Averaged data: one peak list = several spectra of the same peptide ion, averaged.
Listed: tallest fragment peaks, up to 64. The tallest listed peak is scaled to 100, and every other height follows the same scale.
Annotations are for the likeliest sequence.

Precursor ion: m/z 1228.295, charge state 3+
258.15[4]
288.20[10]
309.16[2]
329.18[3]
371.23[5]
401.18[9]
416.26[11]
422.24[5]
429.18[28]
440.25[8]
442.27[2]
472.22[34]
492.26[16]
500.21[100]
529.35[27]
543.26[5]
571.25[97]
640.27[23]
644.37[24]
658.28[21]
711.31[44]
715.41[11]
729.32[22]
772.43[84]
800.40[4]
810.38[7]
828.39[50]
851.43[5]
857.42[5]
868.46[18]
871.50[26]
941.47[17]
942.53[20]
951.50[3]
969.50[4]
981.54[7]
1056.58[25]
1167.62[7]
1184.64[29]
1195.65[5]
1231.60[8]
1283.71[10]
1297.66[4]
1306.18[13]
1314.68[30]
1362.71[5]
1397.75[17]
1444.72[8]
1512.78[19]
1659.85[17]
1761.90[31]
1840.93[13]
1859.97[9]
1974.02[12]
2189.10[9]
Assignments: [(288.20, "y2"), (416.26, "y3"), (529.35, "y4"), (644.37, "y5"), (715.41, "y6"), (772.43, "y7"), (871.50, "y8"), (942.53, "y9"), (1056.58, "y10"), (1184.64, "y11"), (1283.71, "y12"), (1397.75, "y13"), (1512.78, "y14"), (1659.85, "y15"), (1859.97, "y17"), (429.18, "b4"), (500.21, "b5"), (571.25, "b6"), (658.28, "b7"), (729.32, "b8"), (828.39, "b9"), (941.47, "b10"), (1167.62, "y11-17"), (1362.71, "y25-18(2+)"), (640.27, "b7-18"), (711.31, "b8-18"), (810.38, "b9-18"), (401.18, "a4"), (472.22, "a5"), (543.26, "a6"), (800.40, "a9"), (258.15, "internal-SAV"), (329.18, "internal-ASAV"), (371.23, "internal-SAVI"), (440.25, "internal-PQLT")]
Best candidate: Q(-17.03)YGPAASAVILPQLTSQN(+0.98)VTFDNVQNAVGADLQIR
Match confidence: 0.99
Chemical formula: C162H256N44O54 | Monoisotopic mass: 3681.8639 Da | Matched intensity: 81% | Bond coverage: 22 of 34 | Source protein: Formate-dependent phosphoribosylglycinamide formyltransferase (purT, P33221) | Residues whose order the peaks leave open: Q1-P4, L11-N18, V19-T20, I34-R35

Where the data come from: The sample was sourced from Escherichia coli. The fragmentation method was HCD.